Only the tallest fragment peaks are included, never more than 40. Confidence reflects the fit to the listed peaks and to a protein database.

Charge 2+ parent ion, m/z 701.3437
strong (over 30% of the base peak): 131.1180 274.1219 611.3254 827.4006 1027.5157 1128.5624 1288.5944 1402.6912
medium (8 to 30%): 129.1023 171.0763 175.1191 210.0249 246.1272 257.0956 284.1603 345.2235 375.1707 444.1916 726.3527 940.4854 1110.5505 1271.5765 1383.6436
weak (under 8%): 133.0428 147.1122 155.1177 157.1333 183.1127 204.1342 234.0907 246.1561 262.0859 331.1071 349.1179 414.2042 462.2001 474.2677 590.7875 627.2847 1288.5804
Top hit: IC[+57.0215]TSITDHEVAR (confidence 99%)
Formula: C57H96N18O21S | Error: +0.7 ppm | Share of listed intensity explained: 75% | Backbone bonds with an ion: 11 of 11 | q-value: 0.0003 | From protein: Mitochondrial-processing peptidase subunit beta (NEMVEDRAFT_v1g168160, A7S9Y6) | Position in protein: 384-395 | Protein's organism: Nematostella vectensis | Residues the ladder does not order: none
Peak annotations: 133.0428 [immonium C(cam)] | 175.1191 [y(1)] | 234.0907 [int. C[+57.0215]T-CO] | 246.1272 [a(2)] | 246.1561 [y(2)] | 262.0859 [int. C[+57.0215]T] | 274.1219 [b(2)] | 331.1071 [int. C[+57.0215]TS-H2O] | 345.2235 [y(3)] | 349.1179 [int. C[+57.0215]TS] | 375.1707 [b(3)] | 414.2042 [y(7)^2] | 444.1916 [b(4)-H2O] | 462.2001 [b(4)] | 474.2677 [y(4)] | 611.3254 [y(5)] | 726.3527 [y(6)] | 827.4006 [y(7)] | 940.4854 [y(8)] | 1027.5157 [y(9)] | 1110.5505 [y(10)-H2O] | 1128.5624 [y(10)] | 1271.5765 [y(11)-NH3] | 1288.5944 [y(11)]

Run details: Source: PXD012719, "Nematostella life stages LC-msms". Species: Nematostella vectensis. The peptides come from proteins digested with trypsin. Mass spectrometer: Q Exactive. Fragment m/z values are singly charged equivalents where a charge could be assigned, and as recorded otherwise.